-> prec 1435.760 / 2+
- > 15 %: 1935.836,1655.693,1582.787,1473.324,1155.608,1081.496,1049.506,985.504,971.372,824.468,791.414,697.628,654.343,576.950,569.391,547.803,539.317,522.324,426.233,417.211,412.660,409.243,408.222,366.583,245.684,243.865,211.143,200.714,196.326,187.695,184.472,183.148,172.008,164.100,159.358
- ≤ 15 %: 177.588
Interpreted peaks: y9 at 1049.506, y14 at 1582.787, b2 at 211.143, b4 at 426.233, b5 at 539.317, b6 at 654.343, y9-64 at 985.504, y11-64 at 1155.608, b4-18 at 408.222, a2 at 183.148, internal IPPT at 409.243, internal PPTLL at 522.324
Top hit: [+26.0157]-LASQIDIPPTLLSYLGIPFETPM[+15.9949]VGR
Estimated probability: 0.40
Lower-ranked matches: nothing close

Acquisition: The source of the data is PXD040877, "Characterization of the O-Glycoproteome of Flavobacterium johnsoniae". Sample: Flavobacterium johnsoniae UW101. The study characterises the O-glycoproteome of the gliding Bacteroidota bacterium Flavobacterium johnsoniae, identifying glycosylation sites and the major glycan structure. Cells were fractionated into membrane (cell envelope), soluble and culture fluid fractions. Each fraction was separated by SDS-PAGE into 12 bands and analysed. Experimental condition: strain: UW101; material: soluble fraction; extract: SDS-PAGE gel bands, trypsin digest. The digest was prepared with trypsin. The peptides were measured on Orbitrap Fusion Lumos.